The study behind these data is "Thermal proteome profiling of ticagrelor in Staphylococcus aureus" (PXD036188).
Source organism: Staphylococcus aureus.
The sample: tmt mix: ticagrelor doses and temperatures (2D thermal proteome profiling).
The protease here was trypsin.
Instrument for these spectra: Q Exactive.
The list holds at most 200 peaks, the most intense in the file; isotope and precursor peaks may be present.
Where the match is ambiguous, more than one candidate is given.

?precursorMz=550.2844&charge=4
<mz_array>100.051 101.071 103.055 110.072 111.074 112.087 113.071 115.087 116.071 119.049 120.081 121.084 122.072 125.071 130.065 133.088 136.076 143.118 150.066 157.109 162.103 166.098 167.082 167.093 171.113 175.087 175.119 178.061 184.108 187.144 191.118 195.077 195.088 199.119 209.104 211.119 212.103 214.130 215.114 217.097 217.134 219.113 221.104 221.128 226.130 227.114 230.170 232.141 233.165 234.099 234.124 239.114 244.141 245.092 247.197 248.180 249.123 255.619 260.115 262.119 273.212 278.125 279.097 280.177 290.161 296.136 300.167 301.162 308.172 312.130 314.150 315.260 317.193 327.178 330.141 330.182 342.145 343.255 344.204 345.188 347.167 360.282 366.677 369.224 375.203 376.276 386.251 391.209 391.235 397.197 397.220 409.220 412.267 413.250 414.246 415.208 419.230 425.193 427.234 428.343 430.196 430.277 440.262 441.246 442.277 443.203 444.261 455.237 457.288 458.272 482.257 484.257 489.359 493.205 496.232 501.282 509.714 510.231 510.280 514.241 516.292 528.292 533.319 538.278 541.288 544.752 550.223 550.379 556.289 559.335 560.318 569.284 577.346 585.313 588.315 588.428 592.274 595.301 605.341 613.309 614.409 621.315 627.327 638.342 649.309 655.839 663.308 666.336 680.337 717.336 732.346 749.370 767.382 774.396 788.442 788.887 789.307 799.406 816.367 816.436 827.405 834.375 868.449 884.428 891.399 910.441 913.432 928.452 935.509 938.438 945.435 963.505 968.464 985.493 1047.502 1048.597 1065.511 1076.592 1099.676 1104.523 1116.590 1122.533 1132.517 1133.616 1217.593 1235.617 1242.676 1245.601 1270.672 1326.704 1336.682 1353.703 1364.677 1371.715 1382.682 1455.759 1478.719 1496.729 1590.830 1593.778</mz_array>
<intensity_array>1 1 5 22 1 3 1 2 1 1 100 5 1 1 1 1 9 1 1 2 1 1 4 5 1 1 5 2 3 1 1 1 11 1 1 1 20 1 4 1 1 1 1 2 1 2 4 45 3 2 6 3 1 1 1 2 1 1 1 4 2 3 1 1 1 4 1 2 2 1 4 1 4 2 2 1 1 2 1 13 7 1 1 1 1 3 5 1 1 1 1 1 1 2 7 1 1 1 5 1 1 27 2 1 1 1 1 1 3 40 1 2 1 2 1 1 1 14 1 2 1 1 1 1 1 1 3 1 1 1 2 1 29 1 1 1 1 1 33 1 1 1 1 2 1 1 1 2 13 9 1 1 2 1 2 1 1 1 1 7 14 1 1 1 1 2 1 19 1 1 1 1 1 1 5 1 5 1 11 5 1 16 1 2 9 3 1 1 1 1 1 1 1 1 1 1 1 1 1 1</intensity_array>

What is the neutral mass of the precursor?
2197.108 Da = 4 × (m/z − 1.00728).

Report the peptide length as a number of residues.
The peptide has 19 residues.

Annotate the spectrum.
[(175.119, "y1 +R"), (232.141, "y2 +G"), (347.167, "y3 +D"), (510.231, "y4 +Y"), (255.619, "y4(2+)"), (680.337, "y6 +AV"), (827.405, "y7 +F"), (928.452, "y8 +T"), (1065.511, "y9 +H"), (1122.533, "y10 +G"), (1235.617, "y11 +I"), (1382.682, "y12 +F"), (1496.729, "y13 +N"), (1593.778, "y14 +P"), (244.141, "b2 +RS"), (345.188, "b3 +T"), (458.272, "b4 +I"), (605.341, "b5 +F"), (816.436, "b7 +PN"), (963.505, "b8 +F"), (482.257, "b8(2+)"), (1076.592, "b9 +I"), (1133.616, "b10 +G"), (1270.672, "b11 +H"), (1371.715, "b12 +T"), (157.109, "y1-H2O"), (214.130, "y2-H2O"), (215.114, "y2-NH3"), (330.141, "y3-NH3"), (493.205, "y4-NH3"), (592.274, "y5-NH3"), (663.308, "y6-NH3"), (910.441, "y8-H2O"), (1047.502, "y9-H2O"), (1104.523, "y10-H2O"), (1364.677, "y12-H2O"), (1478.719, "y13-H2O"), (788.887, "y14-NH3(2+)"), (226.130, "b2-H2O"), (227.114, "b2-NH3"), (327.178, "b3-H2O"), (440.262, "b4-H2O"), (441.246, "b4-NH3"), (221.128, "b4-NH3(2+)"), (588.315, "b5-NH3"), (799.406, "b7-NH3"), (1116.590, "b10-NH3"), (627.327, "b11-NH3(2+)"), (1353.703, "b12-H2O"), (317.193, "a3"), (430.277, "a4"), (577.346, "a5"), (788.442, "a7"), (935.509, "a8"), (1048.597, "a9"), (1242.676, "a11"), (143.118, "internal-IG-CO"), (167.093, "internal-GH-CO"), (171.113, "internal-IG"), (184.108, "internal-PN-CO"), (191.118, "internal-FA-CO"), (195.088, "internal-GH"), (211.119, "internal-HT-CO"), (212.103, "internal-PN"), (219.113, "internal-FA"), (221.104, "internal-HT-H2O"), (234.124, "internal-NF-CO"), (239.114, "internal-HT"), (249.123, "internal-TF"), (262.119, "internal-NF"), (278.125, "internal-GHT-H2O"), (279.097, "internal-YD"), (296.136, "internal-GHT"), (308.172, "internal-IGH"), (375.203, "internal-NFI"), (409.220, "internal-IGHT"), (419.230, "internal-TFAV"), (443.203, "internal-GHTF"), (455.237, "internal-FIGH"), (666.336, "internal-PNFIGH"), (110.072, "immonium H"), (112.087, "immonium R-NH3"), (120.081, "immonium F"), (136.076, "immonium Y"), (111.074, "immonium H iso1"), (121.084, "immonium F iso1")]

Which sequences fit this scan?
{"RSTIFPNFIGHTFAVYDGR": 0.99}

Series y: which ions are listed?
y1, y2, y3, y4, y6, y7, y8, y9, y10, y11, y12, y13 and y14.

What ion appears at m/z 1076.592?
The peak at m/z 1076.592 comes from b9, that is, the first 9 residues (RSTIFPNFI), charge 1+.